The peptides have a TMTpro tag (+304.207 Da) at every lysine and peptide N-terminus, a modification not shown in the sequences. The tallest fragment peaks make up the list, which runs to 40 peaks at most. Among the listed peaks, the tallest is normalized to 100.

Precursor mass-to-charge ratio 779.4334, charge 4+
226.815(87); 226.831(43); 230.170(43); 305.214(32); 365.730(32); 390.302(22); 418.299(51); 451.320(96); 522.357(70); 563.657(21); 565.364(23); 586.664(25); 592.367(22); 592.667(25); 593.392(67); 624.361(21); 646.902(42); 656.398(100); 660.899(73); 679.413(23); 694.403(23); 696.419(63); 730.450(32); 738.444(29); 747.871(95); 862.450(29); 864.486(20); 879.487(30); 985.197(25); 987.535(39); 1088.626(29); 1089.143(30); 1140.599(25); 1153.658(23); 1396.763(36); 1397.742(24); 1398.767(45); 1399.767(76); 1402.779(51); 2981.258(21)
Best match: GKLEFHAPAESIYGFEHAAK
Chance of being right: 0.90
PTMs: only the fixed ones
Monoisotopic mass: 3113.7120 Da
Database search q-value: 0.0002
Protein match: DUF2796 domain-containing protein (Bd1110, Q6MNX0)
Location: 41-60
Annotation:
| m/z | ion |
|---|---|
| 451.320 | y1+ +K |
| 522.357 | y2+ +A |
| 593.392 | y3+ +A |
| 730.450 | y4+ +H |
| 365.730 | y4++ |
| 862.450 | y13++ |
| 592.367 | b5++ |
| 660.899 | b6++ +H |
| 696.419 | b7++ +A |
| 563.657 | b10+++ +PAE |
| 592.667 | b11+++ +S |
| 879.487 | b11-H2O++ |
| 305.214 | tag ion |

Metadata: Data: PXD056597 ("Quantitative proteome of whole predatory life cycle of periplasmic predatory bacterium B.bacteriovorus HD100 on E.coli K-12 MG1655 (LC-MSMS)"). organism=Bdellovibrio bacteriovorus HD100. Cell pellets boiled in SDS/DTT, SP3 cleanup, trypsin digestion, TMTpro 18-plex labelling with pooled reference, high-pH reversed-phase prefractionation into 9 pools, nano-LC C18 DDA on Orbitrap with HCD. Experimental condition: strain: HD100 and K-12 MG1655; material: cell pellet; genotype: wild type; medium: Ca/HEPES buffer. Proteolytic enzyme: trypsin. The measurements were made on Orbitrap Fusion Lumos.